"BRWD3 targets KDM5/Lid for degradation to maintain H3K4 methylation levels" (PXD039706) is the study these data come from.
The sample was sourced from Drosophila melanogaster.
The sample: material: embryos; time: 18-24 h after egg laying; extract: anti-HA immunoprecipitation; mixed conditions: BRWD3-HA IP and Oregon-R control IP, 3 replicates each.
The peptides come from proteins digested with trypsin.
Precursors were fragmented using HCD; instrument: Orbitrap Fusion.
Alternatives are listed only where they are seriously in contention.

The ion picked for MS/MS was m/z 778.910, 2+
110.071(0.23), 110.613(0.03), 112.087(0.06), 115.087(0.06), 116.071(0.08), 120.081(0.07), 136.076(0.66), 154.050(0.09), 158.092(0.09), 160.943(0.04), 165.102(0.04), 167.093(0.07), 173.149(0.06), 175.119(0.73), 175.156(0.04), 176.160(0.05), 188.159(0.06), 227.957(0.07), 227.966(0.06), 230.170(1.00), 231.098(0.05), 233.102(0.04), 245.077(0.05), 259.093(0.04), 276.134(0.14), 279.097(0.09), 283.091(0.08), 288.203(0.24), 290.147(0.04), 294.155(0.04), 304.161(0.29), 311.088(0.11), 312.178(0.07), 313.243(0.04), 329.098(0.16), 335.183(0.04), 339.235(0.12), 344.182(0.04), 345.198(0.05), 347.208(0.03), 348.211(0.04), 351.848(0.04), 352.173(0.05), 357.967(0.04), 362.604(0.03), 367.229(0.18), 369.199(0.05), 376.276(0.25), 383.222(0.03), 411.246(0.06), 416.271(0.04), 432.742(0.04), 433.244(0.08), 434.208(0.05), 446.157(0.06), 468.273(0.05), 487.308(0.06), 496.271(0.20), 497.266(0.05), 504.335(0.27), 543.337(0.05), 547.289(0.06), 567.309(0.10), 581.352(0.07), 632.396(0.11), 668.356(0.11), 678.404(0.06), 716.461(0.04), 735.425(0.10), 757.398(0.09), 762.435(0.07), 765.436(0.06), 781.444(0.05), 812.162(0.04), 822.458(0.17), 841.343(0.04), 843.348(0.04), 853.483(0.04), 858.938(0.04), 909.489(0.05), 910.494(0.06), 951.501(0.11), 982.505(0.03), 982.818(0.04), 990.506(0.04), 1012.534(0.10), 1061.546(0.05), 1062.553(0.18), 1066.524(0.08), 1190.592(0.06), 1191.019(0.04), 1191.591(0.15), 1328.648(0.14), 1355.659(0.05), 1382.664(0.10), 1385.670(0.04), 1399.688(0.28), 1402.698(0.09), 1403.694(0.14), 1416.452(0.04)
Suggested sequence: [TMT6plex]-HEATITELEER
Certainty: firm, 99%
Mods: a TMT 6/10/11-plex tag on the N-terminus
Backbone bonds with an ion: 7 of 10
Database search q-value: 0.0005
Neutral mass: 1555.805 Da
Order not fixed by the main ion series: T6-E9
Explained peaks:
intact tag: 230.17
y1: 175.12
y2: 304.16
immonium H: 110.07
b2: 496.27
b1: 367.23
a1: 339.24
b4: 668.36
b3: 567.31
y1-NH3: 158.09
immonium R-NH3: 112.09
y10: 1190.59
b5: 781.44
y9: 1061.55
a2: 468.27
b7-H2O++: 497.27
y8: 990.51
b6-H2O++: 432.74
internal ITE: 344.18